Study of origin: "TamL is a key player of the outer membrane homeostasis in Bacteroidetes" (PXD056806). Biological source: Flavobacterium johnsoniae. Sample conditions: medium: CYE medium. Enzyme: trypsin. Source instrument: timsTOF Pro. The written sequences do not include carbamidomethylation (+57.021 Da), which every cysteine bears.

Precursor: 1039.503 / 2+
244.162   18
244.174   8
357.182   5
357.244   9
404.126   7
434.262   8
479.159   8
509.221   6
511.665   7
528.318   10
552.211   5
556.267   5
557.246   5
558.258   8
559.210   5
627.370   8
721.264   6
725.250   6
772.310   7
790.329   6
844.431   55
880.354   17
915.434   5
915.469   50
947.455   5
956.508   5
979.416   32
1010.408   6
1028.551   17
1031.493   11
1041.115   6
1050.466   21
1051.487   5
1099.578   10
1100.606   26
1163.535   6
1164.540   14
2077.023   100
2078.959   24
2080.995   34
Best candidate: AIENECYVAIAGCVGNLPK
Confidence: 0.99
Bonds covered: 11 of 18; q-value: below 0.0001; Precursor neutral mass: 2076.991 Da; Order not shown by the fragments: A1-I2, E3-E5, C6-Y7, G12-C13, G15-N16, P18-K19
Fragment assignments: 844.431 -> y8; 915.469 -> y9; 979.416 -> b8; 1050.466 -> b9; 244.162 -> y2; 1028.551 -> y10; 880.354 -> b7; 528.318 -> y5; 1099.578 -> y11; 357.244 -> y3; 627.370 -> y6; 1163.535 -> b10; 947.455 -> y17^2; 552.211 -> int. ECYV; 557.246 -> b5